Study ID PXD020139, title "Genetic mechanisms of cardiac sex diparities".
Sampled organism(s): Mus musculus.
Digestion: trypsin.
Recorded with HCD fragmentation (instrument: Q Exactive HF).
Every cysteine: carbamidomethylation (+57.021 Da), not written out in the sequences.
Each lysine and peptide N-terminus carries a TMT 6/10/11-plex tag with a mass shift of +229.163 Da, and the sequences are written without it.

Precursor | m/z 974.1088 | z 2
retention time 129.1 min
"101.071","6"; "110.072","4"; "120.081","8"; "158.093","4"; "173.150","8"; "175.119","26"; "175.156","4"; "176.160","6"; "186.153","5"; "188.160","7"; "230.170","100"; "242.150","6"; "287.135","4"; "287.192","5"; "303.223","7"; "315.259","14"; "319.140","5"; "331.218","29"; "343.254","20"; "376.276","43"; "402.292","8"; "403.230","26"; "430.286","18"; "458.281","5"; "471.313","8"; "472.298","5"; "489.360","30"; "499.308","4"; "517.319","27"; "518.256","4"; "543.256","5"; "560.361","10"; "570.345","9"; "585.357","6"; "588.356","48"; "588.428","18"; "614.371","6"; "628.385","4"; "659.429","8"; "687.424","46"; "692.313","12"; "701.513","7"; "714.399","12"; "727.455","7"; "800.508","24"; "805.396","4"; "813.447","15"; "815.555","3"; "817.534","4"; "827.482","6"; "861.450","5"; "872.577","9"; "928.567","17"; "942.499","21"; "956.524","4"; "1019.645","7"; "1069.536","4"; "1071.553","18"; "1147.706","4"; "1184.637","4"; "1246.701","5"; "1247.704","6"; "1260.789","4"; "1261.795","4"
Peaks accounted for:
230.170,intact tag
588.356,b4
687.424,b5
376.276,y1
489.360,y2
331.218,b1
517.319,b3
800.508,b6
430.286,b2
588.428,y3
928.567,b7
560.361,a4
872.577,y6
570.345,b4-H2O
659.429,a5
402.292,a2
120.081,imm. F
303.223,a1
1019.645,y7
701.513,y4
101.071,imm. Q
242.150,internal-LQ
1247.704,b10 M+1
319.140,internal-FGN
1246.701,b10
499.308,b3-H2O
1261.795,y9 M+1
1147.706,y8
1260.789,y9
815.555,y5
Potential peptides:
* TVSAVLQFGNIVLK: 99%
Mods: only the fixed ones | Elemental formula: C85[13C]8H157N19[15N]2O23 | Mass error: +3.1 ppm | Intensity explained: 64% | Protein match: Myosin-14 (Myh14, Q6URW6) | Protein's organism: Mus musculus | Neutral mass: 1946.203 Da | Residues the ladder does not order: none